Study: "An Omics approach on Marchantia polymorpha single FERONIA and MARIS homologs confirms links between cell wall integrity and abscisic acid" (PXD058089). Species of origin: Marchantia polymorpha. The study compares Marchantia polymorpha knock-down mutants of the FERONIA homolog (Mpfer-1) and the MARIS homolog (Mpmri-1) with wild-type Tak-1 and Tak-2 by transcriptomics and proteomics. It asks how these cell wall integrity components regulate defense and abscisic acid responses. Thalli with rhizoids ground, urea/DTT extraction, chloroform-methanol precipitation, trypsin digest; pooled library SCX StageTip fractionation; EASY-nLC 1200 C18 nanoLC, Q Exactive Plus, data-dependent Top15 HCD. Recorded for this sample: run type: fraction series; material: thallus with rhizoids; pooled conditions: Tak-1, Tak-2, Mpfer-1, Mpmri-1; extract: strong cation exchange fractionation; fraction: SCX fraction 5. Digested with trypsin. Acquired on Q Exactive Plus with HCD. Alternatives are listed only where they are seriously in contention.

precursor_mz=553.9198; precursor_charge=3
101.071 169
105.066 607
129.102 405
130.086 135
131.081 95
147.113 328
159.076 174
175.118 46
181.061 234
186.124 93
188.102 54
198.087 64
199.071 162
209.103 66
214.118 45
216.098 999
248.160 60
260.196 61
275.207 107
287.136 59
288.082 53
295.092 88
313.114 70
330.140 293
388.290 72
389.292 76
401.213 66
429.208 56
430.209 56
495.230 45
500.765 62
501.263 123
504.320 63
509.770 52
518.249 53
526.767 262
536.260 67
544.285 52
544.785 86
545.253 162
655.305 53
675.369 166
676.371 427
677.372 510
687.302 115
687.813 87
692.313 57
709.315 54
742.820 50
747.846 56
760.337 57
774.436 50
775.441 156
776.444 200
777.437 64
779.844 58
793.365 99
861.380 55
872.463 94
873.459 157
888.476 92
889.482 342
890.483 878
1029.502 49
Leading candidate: TGQAQEHAQGM[Oxidation]GEATK
Confidence in the match: fairly confident, 90%
Not ruled out: none
Modifications: oxidation on M11 | Chemical formula: C65H106N22O27S | Theoretical neutral mass: 1658.7318 Da | Mass error: +3.4 ppm | Bond coverage: 6 of 15 | Protein match: Uncharacterized protein (AXG93_4242s1130, A0A176VWW7) | Residues: 30-45 | Measured neutral mass: 1658.738 Da | Order not shown by the fragments: A4-Q9, G10-A14
Fragment annotation:
m/z 147.113: y1 +K
m/z 248.160: y2 +T
m/z 709.315: y7
m/z 687.302: y13++
m/z 779.844: y15++ +GQ
m/z 159.076: b2 +TG
m/z 287.136: b3 +Q
m/z 129.102: y1-H2O
m/z 130.086: y1-NH3
m/z 655.305: y13-CH4SO++
m/z 742.820: y14-NH3++
m/z 747.846: y15-CH4SO++
m/z 131.081: a2
m/z 101.071: Q immonium